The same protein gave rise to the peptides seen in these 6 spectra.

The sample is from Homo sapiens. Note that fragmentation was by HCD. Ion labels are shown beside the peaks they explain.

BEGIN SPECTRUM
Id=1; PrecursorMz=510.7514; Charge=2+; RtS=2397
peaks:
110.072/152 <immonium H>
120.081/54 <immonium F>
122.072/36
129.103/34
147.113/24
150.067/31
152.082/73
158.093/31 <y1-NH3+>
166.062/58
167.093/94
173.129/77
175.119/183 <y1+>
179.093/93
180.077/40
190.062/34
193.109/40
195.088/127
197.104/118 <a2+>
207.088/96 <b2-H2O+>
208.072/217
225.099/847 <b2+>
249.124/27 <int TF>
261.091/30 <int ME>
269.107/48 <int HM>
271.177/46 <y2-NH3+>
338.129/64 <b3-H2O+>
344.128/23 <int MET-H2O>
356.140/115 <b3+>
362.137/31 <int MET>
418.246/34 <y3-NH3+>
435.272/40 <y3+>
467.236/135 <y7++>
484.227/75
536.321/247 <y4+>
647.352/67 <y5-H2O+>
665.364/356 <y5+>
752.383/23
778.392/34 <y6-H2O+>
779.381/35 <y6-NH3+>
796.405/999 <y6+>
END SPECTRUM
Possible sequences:
1. SHMETFLR [99%]

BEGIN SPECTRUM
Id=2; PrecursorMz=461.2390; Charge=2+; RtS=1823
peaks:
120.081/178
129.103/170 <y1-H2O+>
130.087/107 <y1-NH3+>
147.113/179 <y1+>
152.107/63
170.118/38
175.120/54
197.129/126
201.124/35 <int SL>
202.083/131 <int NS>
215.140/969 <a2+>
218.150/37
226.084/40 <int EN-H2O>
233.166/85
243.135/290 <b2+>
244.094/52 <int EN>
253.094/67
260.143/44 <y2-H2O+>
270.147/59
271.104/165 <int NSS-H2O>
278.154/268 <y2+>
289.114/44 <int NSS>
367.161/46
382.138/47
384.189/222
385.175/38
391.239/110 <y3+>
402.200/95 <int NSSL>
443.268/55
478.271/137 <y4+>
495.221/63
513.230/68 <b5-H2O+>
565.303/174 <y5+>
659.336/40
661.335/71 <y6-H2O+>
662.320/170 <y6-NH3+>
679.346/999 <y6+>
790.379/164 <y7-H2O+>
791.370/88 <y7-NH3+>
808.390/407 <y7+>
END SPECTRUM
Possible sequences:
1. LENSSLMK [99%]

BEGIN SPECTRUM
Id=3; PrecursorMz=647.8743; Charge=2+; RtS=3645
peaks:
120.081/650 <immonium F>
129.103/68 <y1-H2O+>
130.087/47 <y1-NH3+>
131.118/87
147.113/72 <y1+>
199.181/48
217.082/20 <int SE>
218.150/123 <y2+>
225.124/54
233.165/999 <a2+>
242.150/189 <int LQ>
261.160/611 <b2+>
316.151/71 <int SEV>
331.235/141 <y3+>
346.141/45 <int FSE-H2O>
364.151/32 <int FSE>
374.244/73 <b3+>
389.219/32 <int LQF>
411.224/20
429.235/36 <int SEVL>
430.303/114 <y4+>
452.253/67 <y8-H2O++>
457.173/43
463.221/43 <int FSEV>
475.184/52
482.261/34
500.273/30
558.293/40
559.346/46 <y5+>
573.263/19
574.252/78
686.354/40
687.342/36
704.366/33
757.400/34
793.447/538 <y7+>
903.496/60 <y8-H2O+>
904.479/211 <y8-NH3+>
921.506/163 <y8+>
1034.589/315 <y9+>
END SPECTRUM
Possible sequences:
1. FLLQFSEVLAK [99%]

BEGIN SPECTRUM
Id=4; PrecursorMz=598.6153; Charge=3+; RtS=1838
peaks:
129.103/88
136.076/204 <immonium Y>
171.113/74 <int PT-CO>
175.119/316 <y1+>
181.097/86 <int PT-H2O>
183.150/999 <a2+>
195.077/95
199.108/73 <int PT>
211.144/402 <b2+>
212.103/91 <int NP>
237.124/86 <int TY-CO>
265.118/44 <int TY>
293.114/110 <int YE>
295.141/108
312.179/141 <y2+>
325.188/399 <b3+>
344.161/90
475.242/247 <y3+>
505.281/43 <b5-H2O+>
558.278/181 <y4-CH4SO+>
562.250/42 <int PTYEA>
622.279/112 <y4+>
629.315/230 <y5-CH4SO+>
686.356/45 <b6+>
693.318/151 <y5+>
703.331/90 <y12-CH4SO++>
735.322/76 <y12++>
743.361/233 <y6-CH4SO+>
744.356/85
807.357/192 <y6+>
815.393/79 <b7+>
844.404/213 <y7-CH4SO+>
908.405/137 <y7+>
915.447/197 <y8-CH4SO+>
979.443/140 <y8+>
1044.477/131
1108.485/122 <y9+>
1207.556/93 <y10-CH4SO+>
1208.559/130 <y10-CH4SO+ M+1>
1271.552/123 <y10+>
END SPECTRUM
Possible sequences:
1. PINPTYEATNAM(ox)YHR [99%]

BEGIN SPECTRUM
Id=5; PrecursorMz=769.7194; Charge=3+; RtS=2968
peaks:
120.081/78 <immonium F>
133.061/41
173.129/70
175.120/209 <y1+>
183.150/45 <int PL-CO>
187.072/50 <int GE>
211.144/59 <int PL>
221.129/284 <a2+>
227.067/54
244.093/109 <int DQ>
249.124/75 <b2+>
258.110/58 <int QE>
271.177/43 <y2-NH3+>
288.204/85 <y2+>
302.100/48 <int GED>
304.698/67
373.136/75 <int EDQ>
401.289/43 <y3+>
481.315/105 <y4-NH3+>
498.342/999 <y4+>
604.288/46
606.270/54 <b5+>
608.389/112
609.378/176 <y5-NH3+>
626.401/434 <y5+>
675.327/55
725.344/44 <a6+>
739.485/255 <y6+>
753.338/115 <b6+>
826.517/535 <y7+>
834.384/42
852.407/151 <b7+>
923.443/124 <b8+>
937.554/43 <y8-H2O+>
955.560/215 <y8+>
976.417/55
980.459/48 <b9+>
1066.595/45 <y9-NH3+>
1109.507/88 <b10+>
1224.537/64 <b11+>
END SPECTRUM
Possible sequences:
1. TFYGHFVAGEDQESIQPLLR [99%]

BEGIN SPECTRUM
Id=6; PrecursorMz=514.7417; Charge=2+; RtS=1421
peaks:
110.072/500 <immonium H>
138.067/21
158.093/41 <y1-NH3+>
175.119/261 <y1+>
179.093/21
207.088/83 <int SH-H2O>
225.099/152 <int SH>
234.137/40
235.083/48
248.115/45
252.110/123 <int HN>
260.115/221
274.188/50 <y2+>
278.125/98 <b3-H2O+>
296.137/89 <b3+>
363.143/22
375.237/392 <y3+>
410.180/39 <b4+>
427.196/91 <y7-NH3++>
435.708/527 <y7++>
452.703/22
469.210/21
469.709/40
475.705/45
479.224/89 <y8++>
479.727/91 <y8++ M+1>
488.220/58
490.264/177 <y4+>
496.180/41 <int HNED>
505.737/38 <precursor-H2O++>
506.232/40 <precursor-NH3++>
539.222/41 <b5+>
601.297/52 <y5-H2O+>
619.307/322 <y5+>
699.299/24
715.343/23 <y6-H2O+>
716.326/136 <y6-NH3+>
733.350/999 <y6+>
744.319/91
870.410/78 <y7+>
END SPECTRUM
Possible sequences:
1. ASHNEDTVR [99%]

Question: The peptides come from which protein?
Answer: Proline dehydrogenase 1, mitochondrial (PRODH, O43272).

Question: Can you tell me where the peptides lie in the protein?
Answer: TFYGHFVAGEDQESIQPLLR (112-131), SHMETFLR (210-217), FLLQFSEVLAK (243-253), PINPTYEATNAMYHR (462-476), ASHNEDTVR (496-504), LENSSLMK (566-573).

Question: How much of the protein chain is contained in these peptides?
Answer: Coverage = 71/600 residues = 12%.